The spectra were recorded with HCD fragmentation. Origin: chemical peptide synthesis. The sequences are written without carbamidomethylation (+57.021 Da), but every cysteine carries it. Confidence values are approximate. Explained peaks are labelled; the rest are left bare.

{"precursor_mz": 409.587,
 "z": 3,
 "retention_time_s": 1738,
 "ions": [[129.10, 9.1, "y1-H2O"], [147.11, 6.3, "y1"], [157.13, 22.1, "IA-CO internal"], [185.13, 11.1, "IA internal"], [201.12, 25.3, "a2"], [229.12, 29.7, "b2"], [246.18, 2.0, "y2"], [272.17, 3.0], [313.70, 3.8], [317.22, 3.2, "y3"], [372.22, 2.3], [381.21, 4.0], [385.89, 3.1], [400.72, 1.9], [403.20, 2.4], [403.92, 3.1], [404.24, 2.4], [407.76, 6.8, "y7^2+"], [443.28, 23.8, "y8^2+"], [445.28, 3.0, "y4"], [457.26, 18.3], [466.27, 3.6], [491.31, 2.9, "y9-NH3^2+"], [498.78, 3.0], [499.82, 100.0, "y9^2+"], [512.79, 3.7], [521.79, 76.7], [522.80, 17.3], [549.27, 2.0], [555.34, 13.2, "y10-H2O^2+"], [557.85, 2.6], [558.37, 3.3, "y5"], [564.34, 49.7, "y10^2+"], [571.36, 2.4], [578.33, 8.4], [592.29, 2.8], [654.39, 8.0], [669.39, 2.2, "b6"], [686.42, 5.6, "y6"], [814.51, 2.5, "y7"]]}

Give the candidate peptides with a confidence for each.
{"VEIAKQLQAVK": 0.99}

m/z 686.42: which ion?
m/z 686.42 is identified as y6, representing the last 6 residues (QLQAVK), charge 1+.

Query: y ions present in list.
y1, y2, y3, y4, y5, y6, y7, y8, y9 and y10.

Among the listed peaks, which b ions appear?
b2 and b6.